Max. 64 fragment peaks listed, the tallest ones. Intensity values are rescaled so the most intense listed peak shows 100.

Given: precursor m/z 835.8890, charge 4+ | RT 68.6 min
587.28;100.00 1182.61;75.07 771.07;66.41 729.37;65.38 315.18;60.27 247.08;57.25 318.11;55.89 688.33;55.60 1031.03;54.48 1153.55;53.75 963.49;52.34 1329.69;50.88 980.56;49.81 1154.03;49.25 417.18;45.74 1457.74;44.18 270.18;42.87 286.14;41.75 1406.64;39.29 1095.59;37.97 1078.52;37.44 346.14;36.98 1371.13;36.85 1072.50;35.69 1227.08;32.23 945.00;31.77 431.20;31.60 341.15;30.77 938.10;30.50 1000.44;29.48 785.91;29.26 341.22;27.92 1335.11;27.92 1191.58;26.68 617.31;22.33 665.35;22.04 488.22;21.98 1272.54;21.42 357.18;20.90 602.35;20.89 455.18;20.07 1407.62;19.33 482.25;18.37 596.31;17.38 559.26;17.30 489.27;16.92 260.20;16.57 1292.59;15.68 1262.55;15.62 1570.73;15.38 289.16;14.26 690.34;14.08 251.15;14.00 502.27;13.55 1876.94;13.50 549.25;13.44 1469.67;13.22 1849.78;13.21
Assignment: IAMDVAASEFYNSENKTYDLDFKTPNNDK, high
Modified residues: none
Formula: C146H218N36O52S
Theoretical neutral mass: 3339.5242 Da
Mass error: +0.8 ppm
Backbone bonds with an ion: 11 of 28
Neutral mass: 3339.527 Da
Explained peaks:
587.28 → y5
688.33 → y6
963.49 → y8
482.25 → y8^2
1078.52 → y9
1191.58 → y10
596.31 → y10^2
1469.67 → y12
1570.73 → y13
1153.55 → y19^2
1227.08 → y20^2
1335.11 → y22^2
431.20 → b4
286.14 → DVA internal
318.11 → AMD internal
346.14 → MDV internal
357.18 → DVAA internal
417.18 → AMDV internal

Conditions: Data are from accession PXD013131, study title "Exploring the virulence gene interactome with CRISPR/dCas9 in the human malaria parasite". The biological material was derived from Plasmodium falciparum 3D7. Sample details: strain: 3D7. Proteins were digested with trypsin. Acquired on Q Exactive HF-X with HCD.